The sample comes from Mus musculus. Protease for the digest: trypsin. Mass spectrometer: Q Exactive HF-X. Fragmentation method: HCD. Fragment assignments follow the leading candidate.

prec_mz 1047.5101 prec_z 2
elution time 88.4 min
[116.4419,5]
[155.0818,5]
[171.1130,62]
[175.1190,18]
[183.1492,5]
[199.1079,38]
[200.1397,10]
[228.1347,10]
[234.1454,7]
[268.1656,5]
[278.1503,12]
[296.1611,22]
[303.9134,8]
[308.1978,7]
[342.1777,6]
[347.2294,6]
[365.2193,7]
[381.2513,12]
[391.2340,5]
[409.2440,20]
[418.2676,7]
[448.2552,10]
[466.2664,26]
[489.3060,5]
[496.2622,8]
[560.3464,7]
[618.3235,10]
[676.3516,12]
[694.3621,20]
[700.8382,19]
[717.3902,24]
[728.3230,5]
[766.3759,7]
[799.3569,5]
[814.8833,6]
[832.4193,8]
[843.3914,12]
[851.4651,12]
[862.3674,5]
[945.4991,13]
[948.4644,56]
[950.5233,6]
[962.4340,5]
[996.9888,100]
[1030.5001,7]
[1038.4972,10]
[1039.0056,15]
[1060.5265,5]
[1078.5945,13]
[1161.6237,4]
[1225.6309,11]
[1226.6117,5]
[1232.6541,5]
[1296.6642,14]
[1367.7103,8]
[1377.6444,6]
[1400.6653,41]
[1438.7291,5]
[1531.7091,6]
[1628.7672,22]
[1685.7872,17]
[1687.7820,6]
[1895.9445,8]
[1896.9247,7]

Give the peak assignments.
175.12 -> y1, 618.32 -> y5, 717.39 -> y6, 832.42 -> y7, 945.50 -> y8, 1060.53 -> y9, 1400.67 -> y12, 700.84 -> y12++, 1531.71 -> y13, 1628.77 -> y14, 814.88 -> y14++, 1685.79 -> y15, 843.39 -> y15++, 948.46 -> y17++, 996.99 -> y18++, 199.11 -> b2, 296.16 -> b3, 409.24 -> b4, 466.27 -> b5, 694.36 -> b7, 1377.64 -> b13, 278.15 -> b3-H2O, 391.23 -> b4-H2O, 448.26 -> b5-H2O, 676.35 -> b7-H2O, 171.11 -> a2, 268.17 -> a3, 381.25 -> a4, 1038.50 -> precursor-H2O++, 1039.01 -> precursor-NH3++, 155.08 -> internal GP, 200.14 -> internal NL-CO, 228.13 -> internal NL, 308.20 -> internal PPL, 365.22 -> internal PPLG, 496.26 -> internal PLGPM

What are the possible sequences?
TPPLGPMPNEDIDVSNLER (99%)

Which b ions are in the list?
b2, b3, b4, b5, b7 and b13.

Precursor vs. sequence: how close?
The theoretical value, m/z 1047.5122, yields a relative error of -2.0 ppm.